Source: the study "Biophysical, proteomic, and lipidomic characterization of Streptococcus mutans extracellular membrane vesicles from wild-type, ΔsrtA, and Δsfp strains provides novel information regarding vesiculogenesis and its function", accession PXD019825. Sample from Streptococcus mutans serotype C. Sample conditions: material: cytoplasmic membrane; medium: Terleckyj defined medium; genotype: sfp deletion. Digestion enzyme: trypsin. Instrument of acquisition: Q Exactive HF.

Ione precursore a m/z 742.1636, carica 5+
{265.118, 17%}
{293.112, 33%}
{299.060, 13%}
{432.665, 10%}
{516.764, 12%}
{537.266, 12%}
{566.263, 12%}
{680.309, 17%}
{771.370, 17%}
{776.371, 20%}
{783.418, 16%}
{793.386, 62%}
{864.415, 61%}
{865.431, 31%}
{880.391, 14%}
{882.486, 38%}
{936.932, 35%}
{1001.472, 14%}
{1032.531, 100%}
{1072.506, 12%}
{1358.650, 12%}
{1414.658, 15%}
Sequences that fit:
  LAYEIQDFREGLYHVINVETEDAHALNEFDR (high)
Modifications: none | Chemical formula: C165H244N44O54 | Share of listed intensity explained: 43% | Source protein: Small ribosomal subunit protein bS6 (rpsF, Q8DSD7) | Position in protein: 48-78 | Protein's organism: Streptococcus mutans | Order taken from the database: L1-V15, N17-D22, L26-R31
Annotated peaks: 265.118 YE-CO internal | 293.112 YE internal | 793.386 y6+ | 864.415 y7+ | 880.391 y15++ | 936.932 y16++ | 1001.472 y8+ | 1072.506 y9+